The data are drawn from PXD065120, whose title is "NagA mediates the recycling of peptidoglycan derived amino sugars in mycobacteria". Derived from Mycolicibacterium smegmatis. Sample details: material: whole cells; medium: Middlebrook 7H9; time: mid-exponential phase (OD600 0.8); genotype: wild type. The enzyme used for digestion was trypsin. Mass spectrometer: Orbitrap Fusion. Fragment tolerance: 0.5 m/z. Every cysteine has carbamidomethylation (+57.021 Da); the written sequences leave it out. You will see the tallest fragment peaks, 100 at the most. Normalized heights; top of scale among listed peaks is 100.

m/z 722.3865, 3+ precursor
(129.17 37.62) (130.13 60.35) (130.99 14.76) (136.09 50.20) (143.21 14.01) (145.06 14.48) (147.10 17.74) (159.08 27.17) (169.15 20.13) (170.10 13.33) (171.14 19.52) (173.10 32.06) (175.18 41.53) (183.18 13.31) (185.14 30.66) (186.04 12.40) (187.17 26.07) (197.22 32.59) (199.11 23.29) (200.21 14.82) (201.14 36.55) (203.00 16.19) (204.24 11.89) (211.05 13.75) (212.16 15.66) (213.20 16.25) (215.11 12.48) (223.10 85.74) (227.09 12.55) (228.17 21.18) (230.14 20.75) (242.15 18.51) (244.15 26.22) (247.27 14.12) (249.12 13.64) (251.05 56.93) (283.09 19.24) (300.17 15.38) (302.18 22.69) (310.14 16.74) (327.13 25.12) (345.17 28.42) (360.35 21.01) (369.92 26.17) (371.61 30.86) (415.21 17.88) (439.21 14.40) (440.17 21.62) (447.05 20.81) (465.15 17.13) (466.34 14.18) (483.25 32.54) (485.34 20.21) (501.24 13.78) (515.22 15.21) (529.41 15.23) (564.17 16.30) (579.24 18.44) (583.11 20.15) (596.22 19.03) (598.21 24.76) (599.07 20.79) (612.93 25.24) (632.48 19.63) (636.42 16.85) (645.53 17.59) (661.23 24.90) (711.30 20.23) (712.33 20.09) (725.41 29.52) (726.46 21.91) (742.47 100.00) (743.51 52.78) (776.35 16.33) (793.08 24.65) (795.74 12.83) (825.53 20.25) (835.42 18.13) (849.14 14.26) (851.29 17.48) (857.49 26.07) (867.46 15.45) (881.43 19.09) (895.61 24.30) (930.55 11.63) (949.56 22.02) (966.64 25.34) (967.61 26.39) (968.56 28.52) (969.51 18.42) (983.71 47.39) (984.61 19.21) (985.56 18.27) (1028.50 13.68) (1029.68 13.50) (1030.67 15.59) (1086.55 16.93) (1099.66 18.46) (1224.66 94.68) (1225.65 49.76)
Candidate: VPDNLGELGALTQDPSANIIK
Confidence in the match: 0.98
Other candidates: -
Modified residues: none; Elemental formula: C94H157N25O33; Monoisotopic mass: 2164.1376 Da; Mass error: +0.0 ppm; Bonds covered: 10 of 20; From protein: Isocitrate dehydrogenase [NADP] (MSMEG_1654, A0QSZ3); Measured neutral mass: 2164.138 Da; Order taken from the database: V1-P2, D3-G6, L8-G9, T12-Q13, S16-I20
Peak annotations: 742.47 y7, 743.51 y7 13C, 129.17 y1-H2O, 197.22 b2, 725.41 b7, 968.56 y9-NH3, 857.49 y8, 966.64 b10, 895.61 b9, 169.15 a2, 596.22 b6, 969.51 y9-NH3 13C, 147.10 y1, 645.53 y6, 1086.55 y10